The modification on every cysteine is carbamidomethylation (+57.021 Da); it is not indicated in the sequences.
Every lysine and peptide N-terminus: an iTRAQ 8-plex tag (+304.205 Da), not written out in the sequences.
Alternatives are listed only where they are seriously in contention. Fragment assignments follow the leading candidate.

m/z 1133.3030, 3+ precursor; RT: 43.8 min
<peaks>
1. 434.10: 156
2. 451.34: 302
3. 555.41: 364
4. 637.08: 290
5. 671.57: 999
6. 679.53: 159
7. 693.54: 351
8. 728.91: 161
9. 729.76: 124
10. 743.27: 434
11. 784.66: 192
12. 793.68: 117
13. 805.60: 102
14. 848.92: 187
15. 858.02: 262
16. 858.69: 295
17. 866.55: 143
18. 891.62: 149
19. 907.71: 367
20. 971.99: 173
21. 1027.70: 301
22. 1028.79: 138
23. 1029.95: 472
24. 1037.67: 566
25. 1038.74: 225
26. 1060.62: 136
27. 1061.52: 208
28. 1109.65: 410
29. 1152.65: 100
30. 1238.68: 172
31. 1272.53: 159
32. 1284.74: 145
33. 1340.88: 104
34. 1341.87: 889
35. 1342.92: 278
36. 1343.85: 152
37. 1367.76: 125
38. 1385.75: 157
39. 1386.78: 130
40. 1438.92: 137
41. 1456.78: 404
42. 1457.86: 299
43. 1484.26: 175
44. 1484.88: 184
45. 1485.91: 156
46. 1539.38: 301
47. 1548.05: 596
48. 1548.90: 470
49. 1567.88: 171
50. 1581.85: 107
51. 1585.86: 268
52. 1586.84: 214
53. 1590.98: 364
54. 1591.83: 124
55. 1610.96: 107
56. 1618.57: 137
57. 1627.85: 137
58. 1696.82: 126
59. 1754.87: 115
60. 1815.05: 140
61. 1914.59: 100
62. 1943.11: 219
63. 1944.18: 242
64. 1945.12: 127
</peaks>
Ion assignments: y1 at 451.34 | b5^2 at 555.41 | b6^2 at 637.08 | y8^2 at 671.57 | b7^2 at 693.54 | b8^2 at 743.27 | b10^2 at 858.02 | b2 at 866.55 | b11^2 at 907.71 | b12^2 at 971.99 | y4 at 1027.70 | y4 isotope at 1028.79 | b5 at 1109.65 | y18^2 at 1238.68 | y7 at 1284.74 | y8 at 1341.87 | y8 isotope at 1342.92 | b7-18 at 1367.76 | b7 at 1385.75 | b7 isotope at 1386.78 | y9-17 at 1438.92 | b8 at 1484.88 | b8 isotope at 1485.91 | b9-18 or y10-17 at 1567.88 | b9 at 1585.86 | b9 isotope at 1586.84 | b12 at 1943.11 | b12 isotope at 1944.18
Proposed sequence: EKGADYLVTEVENGGSLGSKK, 90%
Mods: only the fixed ones | Matched intensity: 51% | Bond coverage: 14 of 20 | Neutral mass: 3396.887 Da | Order not shown by the fragments: E1-K2, A4-D5, G15-L17, G18-K20

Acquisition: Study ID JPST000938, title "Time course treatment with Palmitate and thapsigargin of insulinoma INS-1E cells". Species sampled: Rattus rattus. Conditions of this sample: material: INS-1E insulinoma cells; strain: INS-1E. Digestion enzyme: trypsin. The spectra come from LTQ Orbitrap Velos, and fragmentation was by CID. Fragment masses are of low resolution, good to about 0.5 m/z.